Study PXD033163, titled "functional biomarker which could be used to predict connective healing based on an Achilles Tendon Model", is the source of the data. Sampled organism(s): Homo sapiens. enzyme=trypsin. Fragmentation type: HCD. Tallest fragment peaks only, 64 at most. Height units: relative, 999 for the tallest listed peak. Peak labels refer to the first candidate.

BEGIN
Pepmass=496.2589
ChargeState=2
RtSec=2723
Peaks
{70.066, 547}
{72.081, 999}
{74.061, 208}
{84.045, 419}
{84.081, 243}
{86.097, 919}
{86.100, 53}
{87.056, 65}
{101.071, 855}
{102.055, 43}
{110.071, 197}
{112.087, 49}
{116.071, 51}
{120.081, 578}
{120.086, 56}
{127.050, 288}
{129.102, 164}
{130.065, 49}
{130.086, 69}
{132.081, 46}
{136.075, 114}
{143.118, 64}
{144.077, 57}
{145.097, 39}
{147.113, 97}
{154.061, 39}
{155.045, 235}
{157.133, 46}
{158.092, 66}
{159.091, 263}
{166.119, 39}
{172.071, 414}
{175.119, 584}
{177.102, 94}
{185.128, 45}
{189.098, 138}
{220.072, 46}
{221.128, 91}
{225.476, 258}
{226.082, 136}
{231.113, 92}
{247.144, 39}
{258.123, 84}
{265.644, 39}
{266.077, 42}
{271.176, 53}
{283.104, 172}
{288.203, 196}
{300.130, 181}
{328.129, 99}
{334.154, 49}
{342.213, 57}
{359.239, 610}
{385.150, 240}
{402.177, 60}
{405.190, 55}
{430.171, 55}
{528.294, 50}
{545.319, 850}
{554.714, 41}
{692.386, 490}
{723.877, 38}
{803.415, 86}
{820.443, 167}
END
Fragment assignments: 175.12 = y1+, 288.20 = y2+, 359.24 = y3+, 545.32 = y4+, 692.39 = y5+, 820.44 = y6+, 172.07 = b2+, 300.13 = b3+, 158.09 = y1-NH3+, 271.18 = y2-NH3+, 342.21 = y3-NH3+, 528.29 = y4-NH3+, 803.42 = y6-NH3+, 154.06 = b2-H2O+, 155.05 = b2-NH3+, 283.10 = b3-NH3+, 430.17 = b4-NH3+, 144.08 = a2+, 157.13 = internal AI-CO, 185.13 = internal AI, 258.12 = internal WA, 334.15 = internal FW, 405.19 = internal FWA, 84.05 = Q-NH3 immonium, 86.10 = L/I immonium, 87.06 = N immonium, 101.07 = Q immonium, 112.09 = R-NH3 immonium, 120.08 = F immonium, 159.09 = W immonium
Sequence: GNQFWAIR
Probability correct: 99%
Next best: n/a
Modified residues: none
Elemental formula: C46H66N14O11
Theoretical neutral mass: 990.5035 Da
Precursor error: -0.3 ppm
Matched intensity: 62%
Bond coverage: 6 of 7
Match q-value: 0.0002
Species: Homo sapiens
Observed mass: 990.503 Da
Stretches of unproven order: G1-N2